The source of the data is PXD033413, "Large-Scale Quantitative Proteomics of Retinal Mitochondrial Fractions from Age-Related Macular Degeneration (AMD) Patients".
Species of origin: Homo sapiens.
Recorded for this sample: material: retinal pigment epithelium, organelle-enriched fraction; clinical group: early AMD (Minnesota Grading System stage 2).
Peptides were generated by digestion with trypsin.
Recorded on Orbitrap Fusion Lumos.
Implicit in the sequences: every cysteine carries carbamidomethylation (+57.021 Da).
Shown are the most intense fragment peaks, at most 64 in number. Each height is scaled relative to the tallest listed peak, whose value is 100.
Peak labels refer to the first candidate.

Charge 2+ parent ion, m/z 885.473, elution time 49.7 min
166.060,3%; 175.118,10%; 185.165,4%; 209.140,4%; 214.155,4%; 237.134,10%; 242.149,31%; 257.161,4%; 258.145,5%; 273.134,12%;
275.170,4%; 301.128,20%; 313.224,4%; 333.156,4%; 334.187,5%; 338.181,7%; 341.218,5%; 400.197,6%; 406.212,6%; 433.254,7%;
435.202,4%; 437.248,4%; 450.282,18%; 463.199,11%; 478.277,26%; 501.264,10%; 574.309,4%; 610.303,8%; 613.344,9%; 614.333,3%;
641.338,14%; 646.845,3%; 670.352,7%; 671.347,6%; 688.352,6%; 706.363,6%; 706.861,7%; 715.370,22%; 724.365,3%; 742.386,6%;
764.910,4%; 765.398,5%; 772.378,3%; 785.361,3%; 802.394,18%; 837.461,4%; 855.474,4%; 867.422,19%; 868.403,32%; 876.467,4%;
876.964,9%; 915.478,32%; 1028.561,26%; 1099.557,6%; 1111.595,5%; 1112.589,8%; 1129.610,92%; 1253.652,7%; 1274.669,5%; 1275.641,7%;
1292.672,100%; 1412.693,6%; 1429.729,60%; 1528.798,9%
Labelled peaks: [(175.118, "y(1)"), (338.181, "y(2)"), (437.248, "y(3)"), (574.309, "y(4)"), (688.352, "y(5)"), (802.394, "y(6)"), (915.478, "y(7)"), (1028.561, "y(8)"), (1129.610, "y(9)"), (1292.672, "y(10)"), (646.845, "y(10)++"), (1429.729, "y(11)"), (715.370, "y(11)++"), (1528.798, "y(12)"), (764.910, "y(12)++"), (242.149, "b(3)"), (341.218, "b(4)"), (478.277, "b(5)"), (641.338, "b(6)"), (742.386, "b(7)"), (855.474, "b(8)"), (785.361, "y(6)-NH3"), (1111.595, "y(9)-H2O"), (1112.589, "y(9)-NH3"), (1274.669, "y(10)-H2O"), (1275.641, "y(10)-NH3"), (1412.693, "y(11)-NH3"), (706.363, "y(11)-H2O++"), (706.861, "y(11)-NH3++"), (837.461, "b(8)-H2O"), (214.155, "a(3)"), (313.224, "a(4)"), (450.282, "a(5)"), (613.344, "a(6)"), (876.467, "precursor-H2O++"), (876.964, "precursor-NH3++"), (209.140, "internal VH-CO"), (237.134, "internal VH"), (273.134, "internal HY-CO"), (301.128, "internal HY"), (400.197, "internal VHY")]
Putative peptide: GAIVHYTILNNHVYR
Posterior probability: 99%
Alternatives: n/a
Modifications: none | Molecular formula: C81H124N24O21 | Calculated mass: 1768.9373 Da | Intensity explained: 79% | Cleavages seen: 12 of 14 | Protein: Protein O-glucosyltransferase 3 (POGLUT3, Q7Z4H8) | Residues: 191-205 | Precursor neutral mass: 1768.931 Da